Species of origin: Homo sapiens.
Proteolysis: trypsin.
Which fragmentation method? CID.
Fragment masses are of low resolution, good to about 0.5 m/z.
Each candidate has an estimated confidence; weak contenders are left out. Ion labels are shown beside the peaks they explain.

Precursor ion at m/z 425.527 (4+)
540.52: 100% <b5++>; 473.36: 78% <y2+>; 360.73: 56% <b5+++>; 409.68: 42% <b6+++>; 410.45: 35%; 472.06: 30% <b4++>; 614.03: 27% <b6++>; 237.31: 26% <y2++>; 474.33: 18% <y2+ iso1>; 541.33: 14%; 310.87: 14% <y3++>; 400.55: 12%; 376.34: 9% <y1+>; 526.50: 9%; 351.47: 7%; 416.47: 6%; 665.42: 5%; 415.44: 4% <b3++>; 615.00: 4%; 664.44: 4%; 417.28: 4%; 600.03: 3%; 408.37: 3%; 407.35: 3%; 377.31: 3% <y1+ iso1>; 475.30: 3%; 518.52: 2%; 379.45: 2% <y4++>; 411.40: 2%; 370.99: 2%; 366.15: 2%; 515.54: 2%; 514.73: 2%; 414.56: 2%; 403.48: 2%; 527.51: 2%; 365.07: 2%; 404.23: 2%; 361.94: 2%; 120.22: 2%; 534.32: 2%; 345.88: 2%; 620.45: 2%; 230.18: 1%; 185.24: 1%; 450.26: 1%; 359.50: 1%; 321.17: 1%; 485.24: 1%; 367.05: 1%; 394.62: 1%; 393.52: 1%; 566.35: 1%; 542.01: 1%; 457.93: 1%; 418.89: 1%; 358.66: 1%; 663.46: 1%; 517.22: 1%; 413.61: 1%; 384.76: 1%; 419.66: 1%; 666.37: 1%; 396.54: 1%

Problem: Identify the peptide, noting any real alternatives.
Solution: [TMT6plex]-K[TMT6plex]EILHFPK[TMT6plex] (confidence 0.95)

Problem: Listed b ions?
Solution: b3, b4, b5 and b6.

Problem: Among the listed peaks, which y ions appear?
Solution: y1, y2, y3 and y4.

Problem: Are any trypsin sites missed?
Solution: The enzyme failed to cut after K1, giving a count of 1.